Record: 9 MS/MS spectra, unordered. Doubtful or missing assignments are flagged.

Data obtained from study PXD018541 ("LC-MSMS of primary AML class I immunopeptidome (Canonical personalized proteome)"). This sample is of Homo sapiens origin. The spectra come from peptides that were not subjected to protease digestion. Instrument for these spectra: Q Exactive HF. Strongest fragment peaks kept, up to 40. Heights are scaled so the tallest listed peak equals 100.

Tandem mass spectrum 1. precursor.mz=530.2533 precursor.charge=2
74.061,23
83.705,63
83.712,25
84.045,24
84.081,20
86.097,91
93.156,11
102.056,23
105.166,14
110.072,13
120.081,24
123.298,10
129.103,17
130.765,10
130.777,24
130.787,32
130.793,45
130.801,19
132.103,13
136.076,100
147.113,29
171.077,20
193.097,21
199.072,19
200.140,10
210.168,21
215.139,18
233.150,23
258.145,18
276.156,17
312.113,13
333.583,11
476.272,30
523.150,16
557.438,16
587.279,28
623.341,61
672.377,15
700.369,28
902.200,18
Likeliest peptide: no peptide assigned
Neutral mass: 1058.492 Da

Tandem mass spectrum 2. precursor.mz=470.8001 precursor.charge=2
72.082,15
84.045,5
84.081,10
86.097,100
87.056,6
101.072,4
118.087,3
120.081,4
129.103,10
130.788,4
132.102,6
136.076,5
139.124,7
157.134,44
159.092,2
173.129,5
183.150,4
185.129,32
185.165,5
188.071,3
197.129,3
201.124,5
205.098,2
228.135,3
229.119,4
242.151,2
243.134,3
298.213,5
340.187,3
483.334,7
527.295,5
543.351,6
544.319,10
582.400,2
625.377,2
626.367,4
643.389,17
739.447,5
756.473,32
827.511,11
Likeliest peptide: LALVRQQL [0.95]
Modifications: none | Molecular formula: C42H77N13O11 | Calculated monoisotopic mass: 939.5866 Da | Precursor mass error: -1.0 ppm | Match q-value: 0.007 | Neutral mass: 939.586 Da
Ions assigned:
132.102: y1
544.319: y4
643.389: y5
756.473: y6
827.511: y7
185.129: b2
298.213: b3
242.151: y2-H2O
243.134: y2-NH3
527.295: y4-NH3
626.367: y5-NH3
739.447: y6-NH3
157.134: a2
72.082: imm(V)
84.045: imm(Q-NH3)
86.097: imm(L/I)
101.072: imm(Q)

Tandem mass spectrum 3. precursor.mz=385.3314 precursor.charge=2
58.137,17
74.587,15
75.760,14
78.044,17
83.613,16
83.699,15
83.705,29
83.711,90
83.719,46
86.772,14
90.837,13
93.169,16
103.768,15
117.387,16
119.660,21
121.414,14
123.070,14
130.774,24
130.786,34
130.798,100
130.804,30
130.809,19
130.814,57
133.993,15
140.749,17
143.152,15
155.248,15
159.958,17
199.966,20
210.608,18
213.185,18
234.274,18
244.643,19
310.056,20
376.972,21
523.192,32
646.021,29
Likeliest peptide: no peptide assigned
Neutral mass: 768.648 Da

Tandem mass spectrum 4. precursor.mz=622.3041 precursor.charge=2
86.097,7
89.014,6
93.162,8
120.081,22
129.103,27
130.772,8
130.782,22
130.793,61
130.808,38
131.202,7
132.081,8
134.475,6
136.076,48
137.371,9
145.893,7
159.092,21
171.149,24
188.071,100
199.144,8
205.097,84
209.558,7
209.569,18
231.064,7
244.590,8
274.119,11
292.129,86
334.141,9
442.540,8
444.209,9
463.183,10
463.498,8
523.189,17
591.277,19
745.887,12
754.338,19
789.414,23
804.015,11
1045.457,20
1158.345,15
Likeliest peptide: VVKEDAFYSW [0.90]
Modifications: none | Molecular formula: C60H82N12O17 | Calculated monoisotopic mass: 1242.5921 Da | Precursor mass error: +1.3 ppm | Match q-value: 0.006 | Neutral mass: 1242.594 Da
Ions assigned:
205.097: y1
292.129: y2
1045.457: y8
199.144: b2
789.414: b7
274.119: y2-H2O
171.149: a2
334.141: internal DAF
444.209: internal KEDA
463.183: internal EDAF
120.081: imm(F)
136.076: imm(Y)
159.092: imm(W)

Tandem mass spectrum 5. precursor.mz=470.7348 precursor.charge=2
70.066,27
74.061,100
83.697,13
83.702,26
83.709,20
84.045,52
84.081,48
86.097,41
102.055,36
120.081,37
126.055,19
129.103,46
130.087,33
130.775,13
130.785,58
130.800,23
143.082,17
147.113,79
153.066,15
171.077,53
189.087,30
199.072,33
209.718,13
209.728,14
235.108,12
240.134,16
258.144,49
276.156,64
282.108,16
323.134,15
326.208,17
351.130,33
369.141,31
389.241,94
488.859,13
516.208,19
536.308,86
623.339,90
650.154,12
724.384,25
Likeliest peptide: ESTSFLEK [0.99]
Modifications: none | Molecular formula: C41H65N9O16 | Calculated monoisotopic mass: 939.4549 Da | Precursor mass error: +0.1 ppm | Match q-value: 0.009 | Neutral mass: 939.455 Da
Ions assigned:
147.113: y1
276.156: y2
389.241: y3
536.308: y4
623.339: y5
724.384: y6
129.103: y1-H2O
130.087: y1-NH3
258.144: y2-H2O
199.072: b2-H2O
102.055: a1
189.087: a2
235.108: internal SF
74.061: imm(T)
84.045: imm(E-H2O)
84.081: imm(K-NH3)
86.097: imm(L/I)
120.081: imm(F)

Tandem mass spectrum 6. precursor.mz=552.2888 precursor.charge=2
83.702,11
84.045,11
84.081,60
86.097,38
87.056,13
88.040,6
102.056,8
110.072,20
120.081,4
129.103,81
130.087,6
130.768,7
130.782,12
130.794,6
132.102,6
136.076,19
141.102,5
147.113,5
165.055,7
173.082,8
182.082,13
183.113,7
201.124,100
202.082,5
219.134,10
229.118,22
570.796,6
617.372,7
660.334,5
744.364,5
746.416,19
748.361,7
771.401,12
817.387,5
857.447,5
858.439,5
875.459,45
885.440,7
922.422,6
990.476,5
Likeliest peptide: DLEERKNSL [0.98]
Modifications: none | Molecular formula: C45H78N14O18 | Calculated monoisotopic mass: 1102.5619 Da | Precursor mass error: +1.1 ppm | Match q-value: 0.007 | Neutral mass: 1102.563 Da
Ions assigned:
132.102: y1
219.134: y2
617.372: y5
746.416: y6
875.459: y7
229.118: b2
771.401: b6
885.440: b7
857.447: y7-H2O
858.439: y7-NH3
88.040: a1
201.124: a2
202.082: internal NS
84.045: imm(E-H2O)
84.081: imm(K-NH3)
86.097: imm(L/I)
87.056: imm(N)
102.056: imm(E)

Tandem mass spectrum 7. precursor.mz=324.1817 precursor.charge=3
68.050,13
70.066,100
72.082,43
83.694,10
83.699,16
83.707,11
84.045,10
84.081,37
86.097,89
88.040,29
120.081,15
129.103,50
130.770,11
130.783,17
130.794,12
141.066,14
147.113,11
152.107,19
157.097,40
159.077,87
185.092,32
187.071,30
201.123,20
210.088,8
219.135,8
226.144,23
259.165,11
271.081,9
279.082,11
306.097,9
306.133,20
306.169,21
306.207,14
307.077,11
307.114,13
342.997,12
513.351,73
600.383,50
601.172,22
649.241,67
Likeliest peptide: no confident match
Neutral mass: 969.523 Da

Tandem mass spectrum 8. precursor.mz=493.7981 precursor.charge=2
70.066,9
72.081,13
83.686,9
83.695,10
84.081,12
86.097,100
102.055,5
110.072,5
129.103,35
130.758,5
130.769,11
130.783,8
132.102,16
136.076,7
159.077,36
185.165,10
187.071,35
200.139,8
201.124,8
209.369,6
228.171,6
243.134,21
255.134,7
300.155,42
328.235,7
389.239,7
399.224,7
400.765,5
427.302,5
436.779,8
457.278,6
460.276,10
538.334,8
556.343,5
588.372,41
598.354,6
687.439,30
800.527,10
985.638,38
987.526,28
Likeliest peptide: DALVKAKEL [0.95]
Modifications: none | Molecular formula: C44H79N11O14 | Calculated monoisotopic mass: 985.5808 Da | Precursor mass error: +0.9 ppm | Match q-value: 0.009 | Neutral mass: 985.582 Da
Ions assigned:
132.102: y1
389.239: y3
460.276: y4
588.372: y5
687.439: y6
800.527: y7
400.765: y7(2+)
187.071: b2
300.155: b3
399.224: b4
598.354: b6
243.134: y2-H2O
159.077: a2
200.139: internal KA
228.171: internal VK
328.235: internal KAK
427.302: internal VKAK
457.278: internal KAKE
72.081: imm(V)
84.081: imm(K-NH3)
86.097: imm(L/I)
102.055: imm(E)

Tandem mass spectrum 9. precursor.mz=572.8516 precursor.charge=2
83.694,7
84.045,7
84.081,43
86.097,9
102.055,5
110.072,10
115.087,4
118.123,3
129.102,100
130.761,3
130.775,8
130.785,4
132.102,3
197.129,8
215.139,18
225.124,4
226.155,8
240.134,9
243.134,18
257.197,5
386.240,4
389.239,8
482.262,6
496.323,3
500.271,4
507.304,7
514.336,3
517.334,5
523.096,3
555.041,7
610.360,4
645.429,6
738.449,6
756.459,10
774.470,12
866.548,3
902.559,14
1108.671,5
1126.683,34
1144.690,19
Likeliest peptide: ELKEKKKEL [0.98]
Modifications: none | Molecular formula: C51H93N13O16 | Calculated monoisotopic mass: 1143.6863 Da | Precursor mass error: +2.0 ppm | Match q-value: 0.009 | Neutral mass: 1143.689 Da
Ions assigned:
132.102: y1
389.239: y3
517.334: y4
645.429: y5
774.470: y6
902.559: y7
243.134: b2
500.271: b4
756.459: b6
507.304: b8(2+)
225.124: b2-H2O
482.262: b4-H2O
610.360: b5-H2O
738.449: b6-H2O
866.548: b7-H2O
102.055: a1
215.139: a2
1144.690: prec
386.240: internal KEK
514.336: internal KEKK
84.045: imm(E-H2O)
84.081: imm(K-NH3)
86.097: imm(L/I)